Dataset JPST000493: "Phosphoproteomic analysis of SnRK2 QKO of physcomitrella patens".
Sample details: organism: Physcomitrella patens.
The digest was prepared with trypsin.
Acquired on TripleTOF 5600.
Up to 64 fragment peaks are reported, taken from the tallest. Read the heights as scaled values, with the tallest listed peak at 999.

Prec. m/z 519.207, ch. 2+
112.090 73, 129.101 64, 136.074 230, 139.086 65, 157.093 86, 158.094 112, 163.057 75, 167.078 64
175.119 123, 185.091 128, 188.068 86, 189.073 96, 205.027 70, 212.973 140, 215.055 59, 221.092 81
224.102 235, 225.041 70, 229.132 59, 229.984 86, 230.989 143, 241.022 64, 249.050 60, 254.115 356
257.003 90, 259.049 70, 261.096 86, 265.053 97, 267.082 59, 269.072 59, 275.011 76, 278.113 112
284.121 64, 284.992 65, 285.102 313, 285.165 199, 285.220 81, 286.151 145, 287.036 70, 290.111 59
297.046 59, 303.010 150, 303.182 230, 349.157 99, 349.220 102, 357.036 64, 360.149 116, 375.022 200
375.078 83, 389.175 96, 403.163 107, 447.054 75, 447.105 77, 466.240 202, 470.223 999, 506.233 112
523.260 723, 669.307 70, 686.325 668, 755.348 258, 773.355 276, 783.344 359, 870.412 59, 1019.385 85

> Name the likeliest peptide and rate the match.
{"S(+79.97)PSYGYGAR": "very strong, 98%"}

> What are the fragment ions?
ion	m/z
imm. Y	136.074
y1-NH3	158.094
y1	175.119
internal-PS	185.091
internal-YG	221.092
y2-NH3	229.132
b3-H3PO4	254.115
b2	265.053
internal-GYG	278.113
y3-H2O	285.165
y3-NH3	286.151
y3	303.182
y4	466.240
prec-H3PO4²⁺	470.223
y5-NH3	506.233
y5	523.260
y6-NH3	669.307
y6	686.325
y7-H2O	755.348
y7	773.355
y8	870.412

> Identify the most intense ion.
m/z 470.223 represents prec-H3PO4²⁺, namely the whole peptide after loss of phosphoric acid.

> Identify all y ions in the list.
y1, y3, y4, y5, y6, y7 and y8.

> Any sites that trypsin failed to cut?
No missed cleavages.